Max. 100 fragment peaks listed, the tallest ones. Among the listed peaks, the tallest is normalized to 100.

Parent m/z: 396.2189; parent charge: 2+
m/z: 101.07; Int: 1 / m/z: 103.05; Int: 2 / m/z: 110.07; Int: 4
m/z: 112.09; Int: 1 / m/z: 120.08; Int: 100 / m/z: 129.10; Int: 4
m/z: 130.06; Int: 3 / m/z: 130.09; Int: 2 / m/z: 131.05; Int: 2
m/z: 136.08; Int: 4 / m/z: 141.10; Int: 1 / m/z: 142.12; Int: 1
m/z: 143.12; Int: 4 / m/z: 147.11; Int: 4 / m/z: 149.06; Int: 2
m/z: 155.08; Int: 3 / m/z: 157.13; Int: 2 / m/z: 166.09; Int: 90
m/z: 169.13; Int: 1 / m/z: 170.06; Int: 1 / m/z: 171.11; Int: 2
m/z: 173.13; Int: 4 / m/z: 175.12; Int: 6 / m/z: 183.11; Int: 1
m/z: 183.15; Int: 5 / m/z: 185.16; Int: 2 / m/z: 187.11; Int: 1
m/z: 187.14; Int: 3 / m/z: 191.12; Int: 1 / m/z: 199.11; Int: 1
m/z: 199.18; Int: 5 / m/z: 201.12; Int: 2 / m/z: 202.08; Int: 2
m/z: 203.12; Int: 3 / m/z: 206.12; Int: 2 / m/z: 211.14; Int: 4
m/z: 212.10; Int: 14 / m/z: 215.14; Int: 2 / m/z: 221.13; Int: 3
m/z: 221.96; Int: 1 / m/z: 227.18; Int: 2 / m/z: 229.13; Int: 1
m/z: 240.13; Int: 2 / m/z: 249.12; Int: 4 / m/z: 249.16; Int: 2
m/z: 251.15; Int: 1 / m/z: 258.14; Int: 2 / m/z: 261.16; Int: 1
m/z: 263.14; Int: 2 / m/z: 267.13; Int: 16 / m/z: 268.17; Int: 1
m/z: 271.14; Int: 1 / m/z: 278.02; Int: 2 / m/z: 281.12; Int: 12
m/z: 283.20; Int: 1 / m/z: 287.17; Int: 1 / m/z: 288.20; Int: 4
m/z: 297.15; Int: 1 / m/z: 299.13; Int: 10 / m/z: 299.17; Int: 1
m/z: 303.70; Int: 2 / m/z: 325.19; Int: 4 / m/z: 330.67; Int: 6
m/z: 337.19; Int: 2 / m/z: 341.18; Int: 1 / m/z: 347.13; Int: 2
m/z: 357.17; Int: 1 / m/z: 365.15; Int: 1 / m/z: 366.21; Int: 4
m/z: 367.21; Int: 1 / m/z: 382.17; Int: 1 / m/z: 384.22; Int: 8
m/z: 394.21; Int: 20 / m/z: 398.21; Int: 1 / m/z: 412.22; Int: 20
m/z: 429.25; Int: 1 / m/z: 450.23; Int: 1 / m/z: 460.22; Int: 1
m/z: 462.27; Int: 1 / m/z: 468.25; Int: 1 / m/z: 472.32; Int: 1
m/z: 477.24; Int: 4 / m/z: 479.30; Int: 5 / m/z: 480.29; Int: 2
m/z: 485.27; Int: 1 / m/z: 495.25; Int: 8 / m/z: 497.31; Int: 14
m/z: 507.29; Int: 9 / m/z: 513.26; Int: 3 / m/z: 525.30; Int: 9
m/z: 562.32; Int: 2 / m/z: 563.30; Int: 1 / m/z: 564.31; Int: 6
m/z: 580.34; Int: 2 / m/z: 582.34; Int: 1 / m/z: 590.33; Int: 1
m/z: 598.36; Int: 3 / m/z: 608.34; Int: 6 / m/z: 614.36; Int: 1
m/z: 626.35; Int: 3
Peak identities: 166.09 (y1 +F), 267.13 (y2 +T), 211.14 (b2 +LP), 268.17 (b3 +G), 325.19 (b4 +G), 412.22 (b5 +S), 525.30 (b6 +I), 626.35 (b7 +T), 249.12 (y2-H2O), 394.21 (b5-H2O), 507.29 (b6-H2O), 608.34 (b7-H2O), 183.15 (a2), 384.22 (a5), 497.31 (a6), 598.36 (a7), 155.08 (int(PG)), 173.13 (int(SI-CO)), 183.11 (int(SI-H2O)), 187.14 (int(IT-CO)), 201.12 (int(SI)), 202.08 (int(GGS)), 212.10 (int(PGG)), 215.14 (int(IT)), 258.14 (int(GSI)), 299.13 (int(PGGS)), 513.26 (int(PGGSIT)), 120.08 (F immonium)
Peptide: LPGGSITF (50%) or LPGGSLTF (50%)
Mass alone cannot separate the I and L versions.
Measured neutral mass: 790.423 Da

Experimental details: The sample was taken from Arabidopsis thaliana. Sample conditions: material: anthers; time: flower stage 12-15; genotype: QQS overexpression (35S:QQS-Flag); extract: anti-FLAG immunoprecipitation. Protein cleavage by trypsin. Which instrument and fragmentation? LTQ and HCD.